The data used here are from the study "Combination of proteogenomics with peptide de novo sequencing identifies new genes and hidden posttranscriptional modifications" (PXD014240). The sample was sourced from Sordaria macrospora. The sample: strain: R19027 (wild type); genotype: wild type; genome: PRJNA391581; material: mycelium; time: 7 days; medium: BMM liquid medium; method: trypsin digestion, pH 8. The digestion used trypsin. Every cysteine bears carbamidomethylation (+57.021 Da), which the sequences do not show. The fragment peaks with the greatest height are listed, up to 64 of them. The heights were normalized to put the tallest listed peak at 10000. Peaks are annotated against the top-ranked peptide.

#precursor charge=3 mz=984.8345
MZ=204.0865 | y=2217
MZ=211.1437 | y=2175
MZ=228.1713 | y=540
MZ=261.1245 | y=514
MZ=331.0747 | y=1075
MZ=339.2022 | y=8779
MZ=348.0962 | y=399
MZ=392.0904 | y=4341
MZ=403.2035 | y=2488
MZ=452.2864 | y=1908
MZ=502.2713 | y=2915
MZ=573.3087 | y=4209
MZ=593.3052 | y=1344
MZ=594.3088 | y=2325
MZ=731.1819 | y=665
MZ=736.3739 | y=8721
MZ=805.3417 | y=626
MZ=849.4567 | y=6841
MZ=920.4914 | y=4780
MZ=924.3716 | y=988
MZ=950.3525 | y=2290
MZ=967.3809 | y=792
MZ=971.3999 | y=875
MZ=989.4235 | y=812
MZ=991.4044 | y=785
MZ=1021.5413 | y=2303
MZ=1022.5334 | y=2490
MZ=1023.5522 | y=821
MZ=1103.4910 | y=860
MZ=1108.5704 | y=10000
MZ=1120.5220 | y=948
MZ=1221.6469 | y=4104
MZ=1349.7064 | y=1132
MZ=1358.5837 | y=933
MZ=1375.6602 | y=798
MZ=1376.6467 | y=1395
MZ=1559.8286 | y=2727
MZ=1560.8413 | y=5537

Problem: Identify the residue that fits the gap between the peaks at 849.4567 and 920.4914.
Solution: The step is 71.0347; alanine (A) has residue mass 71.0371 and matches it.

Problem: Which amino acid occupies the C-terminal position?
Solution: R (arginine).

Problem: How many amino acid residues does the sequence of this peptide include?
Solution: Its length is 27 residues.

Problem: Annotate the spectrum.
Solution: y3 (403.2035), y4 (502.2713), y5 (573.3087), y6 (736.3739), y7 (849.4567), y8 (920.4914), y9 (1021.5413), y10 (1108.5704), y11 (1221.6469), y12 (1349.7064), y14 (1559.8286), b7 (805.3417), b10 (1120.5220), b9-H2O (989.4235), b10-NH3 (1103.4910), int PL (211.1437), int PLQ (339.2022), int PLQL (452.2864)

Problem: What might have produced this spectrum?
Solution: LADNEDFTTLSSVPLQLSTAIYAVNNR (prob. 0.99)